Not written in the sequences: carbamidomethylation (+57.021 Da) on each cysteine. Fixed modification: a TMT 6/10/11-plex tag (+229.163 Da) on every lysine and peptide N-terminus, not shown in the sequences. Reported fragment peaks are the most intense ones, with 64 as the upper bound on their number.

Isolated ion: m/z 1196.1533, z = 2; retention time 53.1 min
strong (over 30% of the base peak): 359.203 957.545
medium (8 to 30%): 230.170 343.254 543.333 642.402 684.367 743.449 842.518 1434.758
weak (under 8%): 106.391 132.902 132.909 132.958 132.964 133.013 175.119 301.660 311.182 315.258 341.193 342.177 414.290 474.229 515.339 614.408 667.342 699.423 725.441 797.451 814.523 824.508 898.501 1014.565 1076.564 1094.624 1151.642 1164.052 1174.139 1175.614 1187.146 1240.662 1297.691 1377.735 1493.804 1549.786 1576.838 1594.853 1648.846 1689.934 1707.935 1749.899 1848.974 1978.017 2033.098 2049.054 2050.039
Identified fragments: y1 175.119, tag ion 230.170, a1 315.258, y3-H2O 341.193, y3-NH3 342.177, b1 343.254, y3 359.203, b2 414.290, y4 474.229, a3 515.339, b3 543.333, a4 614.408, b4 642.402, y6-NH3 667.342, y6 684.367, b5-H2O 725.441, b5 743.449, y7 797.451, a6 814.523, b6-H2O 824.508, b6 842.518, y8 898.501, b7 957.545, b8 1014.565, y10 1094.624, y11 1151.642, prec-H2O++ 1187.146, b10 1240.662, b11 1297.691, y13 1377.735, y14 1434.758, b13 1493.804, y15 1549.786, b14-H2O 1576.838, b14 1594.853, y16 1648.846, b15-H2O 1689.934, b15 1707.935, y17 1749.899, y18 1848.974, y19 1978.017, b18 2033.098, y20 2049.054
Likeliest peptide: LAEVTVDGPEGPVTIPLDPSR [very strong]
Mods: only the fixed ones
Precursor mass error: +1.0 ppm
Matched intensity: 94%
Cleavages seen: 16 of 20
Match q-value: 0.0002
Neutral mass: 2390.292 Da

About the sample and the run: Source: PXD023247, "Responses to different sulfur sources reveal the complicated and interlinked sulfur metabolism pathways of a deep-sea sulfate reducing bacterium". Sample organism: Oceanidesulfovibrio marinus. Conditions of this sample: run type: fraction series; strain: CS1; material: cells. Proteins were cut into peptides with trypsin. Precursors were fragmented using HCD; instrument: Q Exactive Plus.